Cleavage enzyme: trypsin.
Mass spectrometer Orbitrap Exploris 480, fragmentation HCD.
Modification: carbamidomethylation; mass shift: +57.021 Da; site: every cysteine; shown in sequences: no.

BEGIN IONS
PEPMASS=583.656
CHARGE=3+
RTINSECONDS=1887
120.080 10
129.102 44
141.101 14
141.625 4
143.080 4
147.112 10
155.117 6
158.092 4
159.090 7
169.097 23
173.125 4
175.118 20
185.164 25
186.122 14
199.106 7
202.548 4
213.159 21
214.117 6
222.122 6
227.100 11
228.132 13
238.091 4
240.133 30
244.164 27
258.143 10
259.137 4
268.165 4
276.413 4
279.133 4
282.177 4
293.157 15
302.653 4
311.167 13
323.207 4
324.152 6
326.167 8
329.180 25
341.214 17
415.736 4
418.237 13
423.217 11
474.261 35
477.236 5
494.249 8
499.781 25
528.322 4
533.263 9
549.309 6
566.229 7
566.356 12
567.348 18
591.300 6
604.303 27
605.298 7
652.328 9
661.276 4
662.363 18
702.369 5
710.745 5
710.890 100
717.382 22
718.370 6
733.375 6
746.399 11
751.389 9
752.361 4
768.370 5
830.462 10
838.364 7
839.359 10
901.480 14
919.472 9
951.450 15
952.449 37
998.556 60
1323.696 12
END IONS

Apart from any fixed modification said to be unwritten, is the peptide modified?
No modifications to list.

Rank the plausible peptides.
{"EKAPPEVPALIADKDR": 0.99}

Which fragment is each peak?
141.101 (int AP-CO), 158.092 (y1-NH3+), 169.097 (int AP), 175.118 (y1+), 199.106 (int PE-CO), 227.100 (int PE), 240.133 (b2-H2O+), 258.143 (b2+), 268.165 (int VPA), 282.177 (int PAL), 302.653 (y5++), 311.167 (b3-H2O+), 324.152 (int PPE), 326.167 (int PEV), 329.180 (b3+), 415.736 (y7++), 418.237 (y3+), 423.217 (int PPEV), 474.261 (y13+++), 499.781 (y9++), 533.263 (y4+), 549.309 (y10++), 604.303 (y5+), 652.328 (b6+), 662.363 (y12++), 702.369 (y13-NH3++), 710.890 (y13++), 717.382 (y6+), 733.375 (b7-H2O+), 746.399 (y14++), 751.389 (b7+), 830.462 (y7+), 901.480 (b9-H2O+), 919.472 (b9+), 998.556 (y9+)